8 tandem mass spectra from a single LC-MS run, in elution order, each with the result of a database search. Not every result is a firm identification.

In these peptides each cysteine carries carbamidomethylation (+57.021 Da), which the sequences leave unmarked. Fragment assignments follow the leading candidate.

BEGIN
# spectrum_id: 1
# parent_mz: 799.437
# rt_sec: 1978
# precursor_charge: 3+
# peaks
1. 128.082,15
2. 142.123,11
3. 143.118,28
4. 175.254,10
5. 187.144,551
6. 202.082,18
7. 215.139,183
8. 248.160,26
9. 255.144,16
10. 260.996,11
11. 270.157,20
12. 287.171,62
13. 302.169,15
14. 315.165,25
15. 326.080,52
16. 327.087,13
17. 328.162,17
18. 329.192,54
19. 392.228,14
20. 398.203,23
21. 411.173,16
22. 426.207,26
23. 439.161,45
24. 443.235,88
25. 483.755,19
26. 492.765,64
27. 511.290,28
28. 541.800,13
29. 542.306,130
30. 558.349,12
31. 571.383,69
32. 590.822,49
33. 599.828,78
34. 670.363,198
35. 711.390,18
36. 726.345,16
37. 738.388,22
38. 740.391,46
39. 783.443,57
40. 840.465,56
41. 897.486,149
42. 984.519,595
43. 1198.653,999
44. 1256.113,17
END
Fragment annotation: 255.144 [y(2)-NH3] | 329.192 [y(3)] | 426.207 [y(4)-NH3] | 443.235 [y(4)] | 542.306 [y(5)] | 1198.653 [parent^2]
Possible peptides: {"[Acetyl]-SYIFSNSKTKTLSGGIKVNGPR": "60%"}
Neutral mass: 2395.289 Da

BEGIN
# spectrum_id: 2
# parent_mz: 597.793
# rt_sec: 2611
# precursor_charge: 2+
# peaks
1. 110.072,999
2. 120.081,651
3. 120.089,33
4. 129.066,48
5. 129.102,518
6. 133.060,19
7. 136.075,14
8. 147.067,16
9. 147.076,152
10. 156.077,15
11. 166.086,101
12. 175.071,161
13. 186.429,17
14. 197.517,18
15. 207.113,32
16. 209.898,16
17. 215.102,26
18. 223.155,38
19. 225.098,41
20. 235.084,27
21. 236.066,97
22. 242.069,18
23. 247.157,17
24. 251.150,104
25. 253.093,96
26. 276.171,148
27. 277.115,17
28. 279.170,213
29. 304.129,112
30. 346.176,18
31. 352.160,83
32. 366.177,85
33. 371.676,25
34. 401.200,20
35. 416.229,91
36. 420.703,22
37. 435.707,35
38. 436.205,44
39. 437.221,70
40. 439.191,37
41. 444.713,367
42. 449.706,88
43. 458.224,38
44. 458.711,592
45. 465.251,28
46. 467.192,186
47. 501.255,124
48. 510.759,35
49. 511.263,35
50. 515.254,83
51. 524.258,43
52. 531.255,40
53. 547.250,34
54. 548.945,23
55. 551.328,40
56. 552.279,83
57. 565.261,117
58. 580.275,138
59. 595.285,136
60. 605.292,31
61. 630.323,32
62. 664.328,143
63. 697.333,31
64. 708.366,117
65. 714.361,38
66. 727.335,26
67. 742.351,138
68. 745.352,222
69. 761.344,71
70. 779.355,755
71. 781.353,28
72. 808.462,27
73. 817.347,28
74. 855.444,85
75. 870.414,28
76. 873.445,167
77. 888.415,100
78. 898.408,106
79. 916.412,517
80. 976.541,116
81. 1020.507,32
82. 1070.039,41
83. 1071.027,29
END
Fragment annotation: 110.072 [H immonium] | 120.081 [F immonium] | 147.076 [a(2)] | 166.086 [y(1)] | 175.071 [b(2)] | 215.102 [internal-DV] | 223.155 [internal-HL-CO] | 225.098 [internal-DH-CO] | 251.150 [internal-HL] | 253.093 [internal-DH] | 276.171 [internal-FK] | 279.170 [y(2)] | 304.129 [b(3)-H2O] | 352.160 [internal-VDH] | 366.177 [internal-DHL] | 416.229 [y(3)] | 437.221 [y(7)^2] | 449.706 [b(8)-H2O^2] | 458.224 [internal-KDVD] | 458.711 [b(8)^2] | 510.759 [y(8)^2] | 511.263 [y(8)^2 isotope] | 515.254 [b(9)^2] | 531.255 [y(4)] | 547.250 [b(5)-H2O] | 565.261 [b(5)] | 630.323 [y(5)] | 664.328 [b(6)] | 727.335 [y(6)-H2O] | 745.352 [y(6)] | 761.344 [b(7)-H2O] | 779.355 [b(7)] | 873.445 [y(7)] | 888.415 [a(8)] | 898.408 [b(8)-H2O] | 916.412 [b(8)] | 1020.507 [y(8)]
Possible peptides: {"SSFKDVDHLF": "99%"}
Modifications: none; Elemental formula: C55H79N13O17; Backbone bonds with an ion: 8 of 9; Species: Homo sapiens; Neutral mass: 1193.571 Da; Residues the ladder does not order: none

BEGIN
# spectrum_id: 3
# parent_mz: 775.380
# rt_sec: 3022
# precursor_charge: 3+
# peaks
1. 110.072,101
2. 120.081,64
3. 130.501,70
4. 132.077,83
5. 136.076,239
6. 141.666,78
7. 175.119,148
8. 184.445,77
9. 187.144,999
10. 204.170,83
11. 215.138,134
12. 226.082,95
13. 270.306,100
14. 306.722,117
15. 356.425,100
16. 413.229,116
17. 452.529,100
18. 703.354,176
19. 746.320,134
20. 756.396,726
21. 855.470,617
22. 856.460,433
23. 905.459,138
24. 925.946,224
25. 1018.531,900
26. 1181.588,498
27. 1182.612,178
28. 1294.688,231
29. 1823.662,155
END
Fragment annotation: 110.072 [H immonium] | 136.076 [Y immonium] | 175.119 [y(1)] | 187.144 [a(2)] | 215.138 [b(2)] | 413.229 [y(3)] | 703.354 [y(11)-NH3^2] | 756.396 [y(6)] | 855.470 [y(7)] | 925.946 [y(15)-NH3^2] | 1018.531 [y(8)] | 1181.588 [y(9)] | 1294.688 [y(10)]
Possible peptides: {"TINQQAMDQLYYVTELTHR": "90%"}
Modifications: none; Elemental formula: C101H158N28O33S; Backbone bonds with an ion: 8 of 18; Neutral mass: 2323.118 Da; Residues the ladder does not order: T1-I2, N3-Q9, T14-L16, T17-H18

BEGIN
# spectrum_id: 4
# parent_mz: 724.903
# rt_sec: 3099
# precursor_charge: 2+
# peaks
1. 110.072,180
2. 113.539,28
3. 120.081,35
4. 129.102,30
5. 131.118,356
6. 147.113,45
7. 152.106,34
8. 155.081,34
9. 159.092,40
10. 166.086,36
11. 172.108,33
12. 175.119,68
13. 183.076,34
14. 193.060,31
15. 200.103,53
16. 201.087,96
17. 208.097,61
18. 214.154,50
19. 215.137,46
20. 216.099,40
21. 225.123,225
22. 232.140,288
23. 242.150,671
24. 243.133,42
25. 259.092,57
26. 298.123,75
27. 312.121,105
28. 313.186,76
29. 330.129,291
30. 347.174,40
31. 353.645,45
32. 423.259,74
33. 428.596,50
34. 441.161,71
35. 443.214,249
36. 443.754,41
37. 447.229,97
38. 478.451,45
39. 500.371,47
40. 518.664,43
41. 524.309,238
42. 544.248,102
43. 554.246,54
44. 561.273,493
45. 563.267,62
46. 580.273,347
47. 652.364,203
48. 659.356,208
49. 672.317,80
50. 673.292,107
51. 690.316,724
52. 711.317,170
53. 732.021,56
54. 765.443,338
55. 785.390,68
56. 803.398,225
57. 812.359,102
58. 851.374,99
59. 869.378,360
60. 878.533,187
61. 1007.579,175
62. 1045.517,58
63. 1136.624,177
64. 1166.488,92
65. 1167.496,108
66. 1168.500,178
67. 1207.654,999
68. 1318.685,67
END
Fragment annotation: 129.102 [y(1)-H2O] | 147.113 [y(1)] | 214.154 [a(2)] | 225.123 [b(2)-NH3] | 242.150 [b(2)] | 313.186 [b(3)] | 330.129 [internal-AEE] | 423.259 [y(3)] | 443.214 [internal-AEEI] | 524.309 [y(4)] | 554.246 [b(5)-NH3] | 652.364 [y(5)] | 659.356 [y(11)-H2O^2] | 765.443 [y(6)] | 878.533 [y(7)] | 1007.579 [y(8)] | 1136.624 [y(9)] | 1207.654 [y(10)] | 1318.685 [y(11)-NH3]
Possible peptides: {"IQAEEILQTYLK": "99%"}
Modifications: none; Elemental formula: C66H109N15O21; Backbone bonds with an ion: 9 of 11; Neutral mass: 1447.791 Da; Residues the ladder does not order: I1-Q2, Y10-L11

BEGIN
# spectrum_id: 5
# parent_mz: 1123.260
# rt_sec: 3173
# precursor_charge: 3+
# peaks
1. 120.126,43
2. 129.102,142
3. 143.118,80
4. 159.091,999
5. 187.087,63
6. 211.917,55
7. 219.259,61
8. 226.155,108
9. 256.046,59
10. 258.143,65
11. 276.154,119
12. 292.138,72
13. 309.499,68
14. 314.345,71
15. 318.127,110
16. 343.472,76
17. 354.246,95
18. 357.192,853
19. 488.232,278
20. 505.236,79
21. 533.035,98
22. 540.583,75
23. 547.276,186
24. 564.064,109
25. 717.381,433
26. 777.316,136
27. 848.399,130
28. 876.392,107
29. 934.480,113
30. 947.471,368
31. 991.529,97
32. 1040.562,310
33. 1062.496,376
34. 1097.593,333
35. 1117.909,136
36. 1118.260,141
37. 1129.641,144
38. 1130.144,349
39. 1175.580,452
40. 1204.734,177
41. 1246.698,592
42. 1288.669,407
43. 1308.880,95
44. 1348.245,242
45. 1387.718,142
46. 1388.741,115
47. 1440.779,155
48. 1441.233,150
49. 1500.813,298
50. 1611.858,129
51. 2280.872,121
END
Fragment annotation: 129.102 [y(1)-H2O] | 159.091 [W immonium] | 226.155 [internal-PK] | 258.143 [y(2)-H2O] | 276.154 [y(2)] | 292.138 [internal-PGH] | 318.127 [internal-WM] | 547.276 [y(5)] | 717.381 [y(7)] | 777.316 [b(5)] | 848.399 [a(6)] | 876.392 [b(6)] | 934.480 [b(15)^2] | 947.471 [y(9)] | 1040.562 [b(17)^2] | 1062.496 [y(10)] | 1129.641 [y(21)^2] | 1130.144 [y(21)^2 isotope] | 1175.580 [y(11)] | 1246.698 [y(23)^2] | 1288.669 [y(12)] | 1387.718 [y(13)] | 1500.813 [y(14)]
Possible peptides: {"IWMWCVPHPKKPGHILVLLDTEGLGDVEK": "90%"}
Modifications: only the fixed ones; Elemental formula: C156H243N39O40S2; Backbone bonds with an ion: 12 of 28; Species: Homo sapiens; Neutral mass: 3366.758 Da; Residues the ladder does not order: I1-C5, P7-H8, P9-I15, T21-E22, G23-L24, G25-V27, E28-K29

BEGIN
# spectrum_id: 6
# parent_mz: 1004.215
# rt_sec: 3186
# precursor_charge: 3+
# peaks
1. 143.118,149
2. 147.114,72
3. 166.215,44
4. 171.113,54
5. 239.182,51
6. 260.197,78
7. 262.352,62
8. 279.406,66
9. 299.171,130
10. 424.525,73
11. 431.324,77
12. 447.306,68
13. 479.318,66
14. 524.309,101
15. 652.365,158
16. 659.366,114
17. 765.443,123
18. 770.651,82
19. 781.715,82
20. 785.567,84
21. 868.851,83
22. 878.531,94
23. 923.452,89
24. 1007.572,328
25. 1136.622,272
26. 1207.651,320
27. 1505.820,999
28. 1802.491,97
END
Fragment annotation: 143.118 [internal-GI-CO] | 147.114 [y(1)] | 171.113 [internal-GI] | 260.197 [y(2)] | 299.171 [internal-GIQ] | 524.309 [y(4)] | 652.365 [y(5)] | 659.366 [y(11)-H2O^2] | 765.443 [y(6)] | 878.531 [y(7)] | 1007.572 [y(8)] | 1136.622 [y(9)] | 1207.651 [y(10)] | 1505.820 [b(11)]
Possible peptides: {"[Acetyl]-LKKKYYEEPRKGIQAEEILQTYLK": "90%"}
Modifications: acetylation on the N-terminus; Elemental formula: C139H224N34O40; Backbone bonds with an ion: 10 of 23; Species: Homo sapiens; Neutral mass: 3009.623 Da; Residues the ladder does not order: L1-K11, G12-Q14, T21-Y22

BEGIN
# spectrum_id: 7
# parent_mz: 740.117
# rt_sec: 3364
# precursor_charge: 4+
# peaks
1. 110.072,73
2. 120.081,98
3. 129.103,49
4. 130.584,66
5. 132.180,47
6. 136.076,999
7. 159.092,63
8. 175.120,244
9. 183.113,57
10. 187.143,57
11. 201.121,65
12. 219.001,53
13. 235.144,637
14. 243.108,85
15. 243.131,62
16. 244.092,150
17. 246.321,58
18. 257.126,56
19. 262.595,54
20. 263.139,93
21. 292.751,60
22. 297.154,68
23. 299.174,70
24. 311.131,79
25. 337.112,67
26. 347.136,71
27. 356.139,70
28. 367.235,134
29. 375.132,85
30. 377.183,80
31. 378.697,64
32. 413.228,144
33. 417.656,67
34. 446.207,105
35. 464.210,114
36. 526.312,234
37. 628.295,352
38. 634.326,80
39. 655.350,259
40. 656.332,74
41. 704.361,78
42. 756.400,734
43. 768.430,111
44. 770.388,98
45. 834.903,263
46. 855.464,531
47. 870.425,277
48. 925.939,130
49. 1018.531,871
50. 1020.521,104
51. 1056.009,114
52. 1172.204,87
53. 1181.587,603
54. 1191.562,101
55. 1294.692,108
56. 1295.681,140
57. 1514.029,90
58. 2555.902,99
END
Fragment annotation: 110.072 [H immonium] | 136.076 [Y immonium] | 175.120 [y(1)] | 183.113 [internal-SI-H2O] | 201.121 [internal-SI] | 235.144 [a(2)] | 243.108 [internal-NQ] | 244.092 [internal-DQ] | 257.126 [internal-QQ] | 263.139 [b(2)] | 375.132 [internal-MDQ] | 377.183 [b(3)] | 378.697 [y(6)^2] | 413.228 [y(3)] | 446.207 [b(4)-H2O] | 464.210 [b(4)] | 526.312 [y(4)] | 634.326 [b(6)] | 655.350 [y(5)] | 756.400 [y(6)] | 834.903 [y(13)^2] | 855.464 [y(7)] | 870.425 [y(14)^2] | 925.939 [y(15)-NH3^2] | 1018.531 [y(8)] | 1181.587 [y(9)] | 1294.692 [y(10)]
Possible peptides: {"VYNSIGTINQQAMDQLYYVTELTHR": "99%"}
Modifications: none; Elemental formula: C130H201N35O42S; Backbone bonds with an ion: 15 of 24; Species: Homo sapiens; Neutral mass: 2956.439 Da; Residues the ladder does not order: V1-Y2, I5-G6, T7-Q11, M13-Q15, T23-H24

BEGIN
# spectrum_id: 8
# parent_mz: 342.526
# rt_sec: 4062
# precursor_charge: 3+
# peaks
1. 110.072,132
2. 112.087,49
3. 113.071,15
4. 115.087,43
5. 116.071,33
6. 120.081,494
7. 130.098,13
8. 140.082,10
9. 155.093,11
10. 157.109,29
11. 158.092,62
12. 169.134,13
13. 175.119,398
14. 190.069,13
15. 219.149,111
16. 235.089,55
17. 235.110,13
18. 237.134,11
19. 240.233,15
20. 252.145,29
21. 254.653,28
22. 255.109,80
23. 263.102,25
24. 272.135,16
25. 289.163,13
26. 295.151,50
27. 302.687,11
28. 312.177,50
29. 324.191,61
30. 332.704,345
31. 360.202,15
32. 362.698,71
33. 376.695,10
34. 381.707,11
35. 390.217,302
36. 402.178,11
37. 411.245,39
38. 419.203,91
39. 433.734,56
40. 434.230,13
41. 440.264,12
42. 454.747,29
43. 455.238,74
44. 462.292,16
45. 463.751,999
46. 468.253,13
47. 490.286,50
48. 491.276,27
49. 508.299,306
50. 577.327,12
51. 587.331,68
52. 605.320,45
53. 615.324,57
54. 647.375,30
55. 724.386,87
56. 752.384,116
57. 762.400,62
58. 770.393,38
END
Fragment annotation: 110.072 [H immonium] | 112.087 [R-NH3 immonium] | 120.081 [F immonium] | 157.109 [y(1)-H2O] | 158.092 [y(1)-NH3] | 175.119 [y(1)] | 219.149 [a(2)] | 235.110 [internal-FD-CO] | 237.134 [internal-VH] | 254.653 [y(4)^2] | 263.102 [internal-FD] | 272.135 [internal-DR] | 295.151 [y(2)-NH3] | 312.177 [y(2)] | 324.191 [y(5)-NH3^2] | 332.704 [y(5)^2] | 381.707 [y(6)-NH3^2] | 390.217 [y(6)^2] | 411.245 [y(3)] | 419.203 [internal-FDR] | 454.747 [y(7)-H2O^2] | 455.238 [y(7)-NH3^2] | 463.751 [y(7)^2] | 468.253 [internal-DRPV] | 490.286 [y(4)-H2O] | 491.276 [y(4)-NH3] | 508.299 [y(4)] | 587.331 [a(5)] | 615.324 [b(5)] | 647.375 [y(5)-NH3] | 762.400 [y(6)-NH3]
Possible peptides: {"VFDRPVHR": "99%"}
Modifications: none; Elemental formula: C46H72N16O11; Backbone bonds with an ion: 7 of 7; Species: Homo sapiens; Neutral mass: 1024.556 Da; Residues the ladder does not order: none

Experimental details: The sample comes from Homo sapiens. Fragmentation | HCD.